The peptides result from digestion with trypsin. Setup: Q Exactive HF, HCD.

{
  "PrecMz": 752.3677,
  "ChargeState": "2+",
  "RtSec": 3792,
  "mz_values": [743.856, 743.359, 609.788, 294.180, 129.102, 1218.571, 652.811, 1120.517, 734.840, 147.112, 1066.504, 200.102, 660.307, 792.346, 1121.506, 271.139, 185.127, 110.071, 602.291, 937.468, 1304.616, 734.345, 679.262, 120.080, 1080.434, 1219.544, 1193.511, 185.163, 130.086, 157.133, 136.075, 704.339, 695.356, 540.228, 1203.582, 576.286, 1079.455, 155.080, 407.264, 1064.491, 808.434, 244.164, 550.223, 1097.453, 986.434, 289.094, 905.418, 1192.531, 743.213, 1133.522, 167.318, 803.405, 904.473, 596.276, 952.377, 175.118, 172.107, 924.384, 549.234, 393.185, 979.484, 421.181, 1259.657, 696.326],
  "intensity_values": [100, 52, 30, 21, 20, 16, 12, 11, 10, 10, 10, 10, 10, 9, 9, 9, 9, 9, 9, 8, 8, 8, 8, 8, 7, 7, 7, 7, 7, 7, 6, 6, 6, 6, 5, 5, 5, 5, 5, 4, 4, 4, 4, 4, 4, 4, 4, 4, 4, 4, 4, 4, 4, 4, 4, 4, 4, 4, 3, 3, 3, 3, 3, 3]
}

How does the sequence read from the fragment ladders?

A neutral mass of 1502.721 Da follows from the precursor at m/z 752.3677 with charge 2+.

Start at 19.018 (water plus a proton) and follow the y series from the C-terminus:
y1 147.112: +128.094 = K
y2 294.180: +147.068 = F
y3 407.264: +113.084 = L/I
y5 695.356: +288.092 = possibly C(+57.02) + Q
y6 808.434: +113.078 = L/I
y7 937.468: +129.034 = E
y8 1066.504: +129.036 = E
y9 1203.582: +137.078 = H
y10 1304.616: +101.034 = T
The gap from the last y ion to the whole peptide (MH+) is 199.11, which corresponds to possibly A + K, or A + Q

b fragments, read from the N-terminus, starting with one proton (1.007):
b2 200.102: +199.095 = possibly A + Q
b? 1097.453: +897.351 = an unread stretch
What is left from the last b ion to MH+ less water: 388.26 = an unread stretch

Result: {199.095}THEEL{288.092}LFK, incomplete where a mass is shown. L = Leu or Ile.

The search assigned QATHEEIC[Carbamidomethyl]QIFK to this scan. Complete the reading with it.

QA weighs 199.096, for the gap of 199.095.
C[Carbamidomethyl]Q weighs 288.089, for the gap of 288.092.
Peptide mass: 1502.719 Da (calculated).

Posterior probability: 99%
Interpreted peaks: {"147.112": "y_1", "294.180": "y_2", "407.264": "y_3", "695.356": "y_5", "808.434": "y_6", "937.468": "y_7", "1066.504": "y_8", "1203.582": "y_9", "602.291": "y_9²⁺", "1304.616": "y_10", "652.811": "y_10²⁺", "200.102": "b_2", "1097.453": "b_9", "549.234": "b_9²⁺", "129.102": "y_1-H2O", "130.086": "y_1-NH3", "421.181": "b_4-NH3", "550.223": "b_5-NH3", "679.262": "b_6-NH3", "792.346": "b_7-NH3", "952.377": "b_8-NH3", "1079.455": "b_9-H2O", "1080.434": "b_9-NH3", "540.228": "b_9-H2O²⁺", "1192.531": "b_10-H2O", "1193.511": "b_10-NH3", "172.107": "a_2", "743.359": "prec-H2O²⁺", "743.856": "prec-NH3²⁺", "289.094": "internal-C[Carbamidomethyl]Q", "110.071": "imm(H)", "120.080": "imm(F)"}